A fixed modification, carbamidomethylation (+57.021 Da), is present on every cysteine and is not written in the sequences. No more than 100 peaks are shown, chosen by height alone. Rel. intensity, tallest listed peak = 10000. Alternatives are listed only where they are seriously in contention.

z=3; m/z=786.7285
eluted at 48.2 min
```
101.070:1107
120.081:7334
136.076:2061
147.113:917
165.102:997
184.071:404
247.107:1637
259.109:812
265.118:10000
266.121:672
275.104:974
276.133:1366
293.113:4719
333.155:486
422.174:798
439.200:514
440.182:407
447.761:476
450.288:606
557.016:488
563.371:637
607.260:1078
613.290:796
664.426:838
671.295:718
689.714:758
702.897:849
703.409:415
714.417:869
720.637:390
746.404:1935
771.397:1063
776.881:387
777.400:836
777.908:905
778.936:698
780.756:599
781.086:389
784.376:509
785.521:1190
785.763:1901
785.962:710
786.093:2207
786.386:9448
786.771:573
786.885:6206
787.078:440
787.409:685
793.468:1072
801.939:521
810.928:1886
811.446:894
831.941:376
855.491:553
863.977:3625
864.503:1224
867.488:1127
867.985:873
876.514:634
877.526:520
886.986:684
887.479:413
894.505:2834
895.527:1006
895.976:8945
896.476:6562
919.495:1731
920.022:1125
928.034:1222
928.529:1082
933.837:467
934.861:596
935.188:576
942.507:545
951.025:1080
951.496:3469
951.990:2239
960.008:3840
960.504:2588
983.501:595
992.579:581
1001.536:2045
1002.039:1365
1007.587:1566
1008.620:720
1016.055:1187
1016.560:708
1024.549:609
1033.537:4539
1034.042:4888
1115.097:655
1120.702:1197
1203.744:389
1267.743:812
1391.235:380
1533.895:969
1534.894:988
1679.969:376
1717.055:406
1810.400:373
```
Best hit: EYFQGLESHM[Oxidation]ILTETLFRK (very strong)
PTMs: oxidation on M10
Formula: C107H164N26O32S
Calculated monoisotopic mass: 2357.1726 Da
Precursor error: -3.8 ppm
Explained intensity: 59%
Bond coverage: 13 of 18
Measured neutral mass: 2357.164 Da
Annotation: 147.11: y1; 450.29: y3; 563.37: y4; 664.43: y5; 793.47: y6; 894.51: y7; 447.76: y7²⁺; 1007.59: y8; 702.90: y11²⁺; 746.40: y12²⁺; 810.93: y13²⁺; 895.98: y15²⁺; 960.01: y16²⁺; 1033.54: y17²⁺; 293.11: b2; 440.18: b3; 863.98: y15-CH4SO²⁺; 886.99: y15-H2O²⁺; 951.50: y16-NH3²⁺; 1001.54: y17-CH4SO²⁺; 1024.55: y17-H2O²⁺; 275.10: b2-H2O; 422.17: b3-H2O; 607.26: b5-H2O; 265.12: a2; 276.13: int. FQ; 333.16: int. FQG; 439.20: int. YFQ; 101.07: imm Q; 120.08: imm F; 136.08: imm Y; 266.12: a2 13C; 896.48: y15²⁺ 13C; 951.99: y16-NH3²⁺ 13C; 960.50: y16²⁺ 13C; 1002.04: y17-CH4SO²⁺ 13C; 1034.04: y17²⁺ 13C

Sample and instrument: In terms of species, the sample is from Homo sapiens. The proteins underwent trypsin digestion. Fragmentation = HCD.